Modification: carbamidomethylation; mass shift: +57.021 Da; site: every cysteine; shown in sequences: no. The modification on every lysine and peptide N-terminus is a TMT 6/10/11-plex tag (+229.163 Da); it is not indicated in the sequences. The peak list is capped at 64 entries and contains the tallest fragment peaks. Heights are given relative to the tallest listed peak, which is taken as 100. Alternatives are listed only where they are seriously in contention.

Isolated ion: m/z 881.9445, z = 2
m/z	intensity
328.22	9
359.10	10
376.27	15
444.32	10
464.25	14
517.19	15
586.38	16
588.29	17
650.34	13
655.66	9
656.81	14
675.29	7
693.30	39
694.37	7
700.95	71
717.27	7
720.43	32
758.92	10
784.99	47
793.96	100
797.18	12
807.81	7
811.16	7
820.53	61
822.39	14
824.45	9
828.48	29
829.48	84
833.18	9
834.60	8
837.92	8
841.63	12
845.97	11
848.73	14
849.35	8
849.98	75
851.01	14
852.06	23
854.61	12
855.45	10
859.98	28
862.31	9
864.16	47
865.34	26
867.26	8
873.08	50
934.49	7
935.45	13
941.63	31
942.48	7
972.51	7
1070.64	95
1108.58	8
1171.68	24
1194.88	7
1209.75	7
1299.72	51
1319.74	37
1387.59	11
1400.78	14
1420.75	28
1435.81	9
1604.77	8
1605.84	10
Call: AWVNQLETQTGEAS (prob. 0.99)
Modified residues: only the fixed ones | Chemical formula: C73[13C]4H120N19[15N]O27 | Monoisotopic mass: 1761.8736 Da | Precursor error: +0.5 ppm | Matched intensity: 29% | Backbone bonds with an ion: 7 of 13 | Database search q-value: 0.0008 | Protein: Ras GTPase-activating-like protein IQGAP2 (IQGAP2, Q13576) | Location: 1010-1023 | Species: Homo sapiens | Observed mass: 1761.874 Da | Cleavage: one end was not made by the enzyme
Interpreted peaks: 464.25 is y5 | 586.38 is b3 | 675.29 is y7-H2O | 693.30 is y7 | 694.37 is y7 isotope | 822.39 is y8 | 828.48 is b5 | 873.08 is parent-H2O(2+) | 935.45 is y9 | 941.63 is b6 | 942.48 is b6 isotope | 1070.64 is b7 | 1171.68 is b8 | 1299.72 is b9 | 1400.78 is b10

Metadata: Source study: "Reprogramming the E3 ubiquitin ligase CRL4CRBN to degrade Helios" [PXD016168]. Material from Homo sapiens was analysed. Experimental condition: run type: fraction series; strain: Jurkat; material: cells; health: T-cell acute lymphoblastic leukemia cell line; time: 4 hours; tmt channels: vehicle (DMSO) x3, ALV1 1 µM, ALV2 1 µM; fraction: 23. Proteolysis was carried out with trypsin. MS2 spectra: CID, acquired on Orbitrap Fusion Lumos. Fragments were measured at unit resolution, so match them within 0.5 m/z.